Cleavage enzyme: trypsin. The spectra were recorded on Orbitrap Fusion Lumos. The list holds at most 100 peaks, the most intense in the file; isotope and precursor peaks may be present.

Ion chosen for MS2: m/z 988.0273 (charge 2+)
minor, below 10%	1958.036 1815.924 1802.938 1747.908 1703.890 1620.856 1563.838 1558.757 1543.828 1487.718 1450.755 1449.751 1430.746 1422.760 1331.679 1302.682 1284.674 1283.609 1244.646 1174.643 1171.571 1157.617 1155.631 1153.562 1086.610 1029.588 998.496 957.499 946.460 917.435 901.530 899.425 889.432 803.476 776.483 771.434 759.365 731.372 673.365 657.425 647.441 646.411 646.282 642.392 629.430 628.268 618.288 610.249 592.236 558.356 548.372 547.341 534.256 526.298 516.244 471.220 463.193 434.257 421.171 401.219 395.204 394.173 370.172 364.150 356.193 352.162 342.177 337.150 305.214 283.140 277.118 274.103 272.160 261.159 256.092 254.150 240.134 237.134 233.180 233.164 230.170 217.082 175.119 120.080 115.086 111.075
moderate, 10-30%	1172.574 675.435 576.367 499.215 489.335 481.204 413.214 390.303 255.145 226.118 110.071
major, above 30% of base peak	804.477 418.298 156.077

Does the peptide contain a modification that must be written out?
Yes. Modification entry: a TMTpro tag on the N-terminus.

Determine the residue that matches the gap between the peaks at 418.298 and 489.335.
The match is alanine (A): gap 71.037, residue mass 71.037.

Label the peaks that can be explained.
110.071 imm H, 111.075 imm H 13C, 120.080 imm F, 156.077 y1, 217.082 internal SE, 226.118 internal PQ, 233.164 internal FL-CO, 237.134 y2-H2O, 254.150 internal LGT-H2O, 255.145 y2, 256.092 internal GSE-H2O, 261.159 internal FL, 272.160 internal LGT, 274.103 internal GSE, 277.118 internal EF, 283.140 internal PQG, 305.214 cleaved tag, 356.193 y3, 364.150 internal SEF, 370.172 internal PQGS, 390.303 a1, 395.204 y4-H2O, 413.214 y4, 418.298 b1, 421.171 internal GSEF, 489.335 b2, 499.215 internal PQGSE, 526.298 y5, 548.372 a3, 558.356 b3-H2O, 576.367 b3, 646.282 internal PQGSEF, 647.441 a4, 657.425 b4-H2O, 673.365 y6, 675.435 b4, 776.483 a5, 804.477 b5, 889.432 y8, 901.530 b6, 946.460 y9, 1029.588 b7, 1086.610 b8, 1153.562 y11-H2O, 1155.631 b9-H2O, 1171.571 y11, 1284.674 b10-H2O, 1302.682 b10, 1449.751 b11, 1703.890 b14-NH3, 1802.938 b15-NH3

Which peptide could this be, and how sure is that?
{"[TMTpro]-LASVEPQGSEFLGTVH": 0.99}

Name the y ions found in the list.
y1, y2, y3, y4, y5, y6, y8, y9 and y11.

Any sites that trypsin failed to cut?
Missed sites: 0.

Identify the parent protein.
Basal cell adhesion molecule (Bcam, Q9R069), residues 72 to 87.